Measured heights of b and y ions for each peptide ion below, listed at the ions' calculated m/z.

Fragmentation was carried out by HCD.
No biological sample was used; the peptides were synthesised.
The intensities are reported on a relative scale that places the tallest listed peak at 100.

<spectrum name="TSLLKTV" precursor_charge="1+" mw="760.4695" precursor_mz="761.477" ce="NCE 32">
<mass>189.0870 219.1339 302.1711 347.2289 415.2551 460.3130 543.3501 573.3970 644.3978</mass>
<height>13 6 100 50 44 13 15 4 44</height>
<assignment>"b2" "y2" "b3" "y3" "b4" "y4" "b5" "y5" "b6"</assignment>
</spectrum>

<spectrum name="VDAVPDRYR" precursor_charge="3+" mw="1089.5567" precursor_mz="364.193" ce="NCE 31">
<mass>175.1190 215.1026 247.6453 286.1397 338.1823 353.6852 403.2194 438.7379 494.2834 496.2514 609.3104 706.3631</mass>
<height>23 10 33 4 18 63 16 82 6 100 1 17</height>
<assignment>"y1" "b2" "y3++" "b3" "y2" "y5++" "y6++" "y7++" "y3" "y8++" "y4" "y5"</assignment>
</spectrum>

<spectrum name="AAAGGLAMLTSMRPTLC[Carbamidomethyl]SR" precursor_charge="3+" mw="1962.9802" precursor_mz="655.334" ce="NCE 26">
<mass>143.0815 214.1186 271.1401 328.1616 441.2456 554.2735 604.7974 643.3232 661.3394 726.8596 762.3782 818.9202 847.4310 875.9417 911.4603 946.9788</mass>
<height>23 7 5 3 7 7 14 3 27 50 100 16 35 75 66 4</height>
<assignment>"b2" "b3" "b4" "b5" "b6" "y9++" "y10++" "b8" "y11++" "y12++" "y13++" "y14++" "y15++" "y16++" "y17++" "y18++"</assignment>
</spectrum>

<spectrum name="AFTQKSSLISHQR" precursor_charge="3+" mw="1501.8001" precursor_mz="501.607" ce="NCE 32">
<mass>175.1190 219.1128 220.6219 264.1379 303.1775 320.1605 320.6799 377.2219 420.7379 432.2347 440.2365 448.2191 464.2540 527.2685 528.3015 576.3140 592.3307 640.3525 642.8546 663.3461 716.3888 750.3781 753.4366 840.4686 863.4622 927.5007 1055.5956</mass>
<height>9 20 9 15 13 3 9 1 2 1 23 2 9 100 35 1 7 34 46 2 7 8 6 10 11 23 10</height>
<assignment>"y1" "b2" "y3++" "y4++" "y2" "b3" "y5++" "y6++" "y7++" "b8++" "y3" "b4" "y8++" "y4" "y9++" "b5" "y10++" "y5" "y11++" "b6" "y12++" "b7" "y6" "y7" "b8" "y8" "y9"</assignment>
</spectrum>

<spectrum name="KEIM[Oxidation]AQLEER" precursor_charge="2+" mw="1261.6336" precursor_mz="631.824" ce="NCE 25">
<mass>304.1616 745.3839 892.4193 959.4866 1005.5034 1134.5459</mass>
<height>100 100 50 50 100 100</height>
<assignment>"y2" "y6" "y7" "b8" "y8" "y9"</assignment>
</spectrum>

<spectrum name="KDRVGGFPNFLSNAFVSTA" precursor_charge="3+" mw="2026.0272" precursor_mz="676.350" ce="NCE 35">
<mass>191.1026 244.1292 278.1347 377.2031 380.7086 400.2303 429.2350 486.2565 499.2987 556.3202 559.7907 595.3086 613.3416 616.3328 659.8488 709.3515 716.8702 752.3888 760.4100 825.9230 875.4572 918.9732 971.5057 1118.5741 1231.6582</mass>
<height>65 3 21 2 5 2 4 16 1 2 30 3 3 21 12 3 33 100 20 41 11 2 7 4 3</height>
<assignment>"y2" "b2" "y3" "y4" "b7++" "b3" "b8++" "b9++" "b4" "b5" "b10++" "y6" "b6" "b11++" "b12++" "y7" "b13++" "b14++" "b7" "b15++" "b16++" "b17++" "b9" "b10" "b11"</assignment>
</spectrum>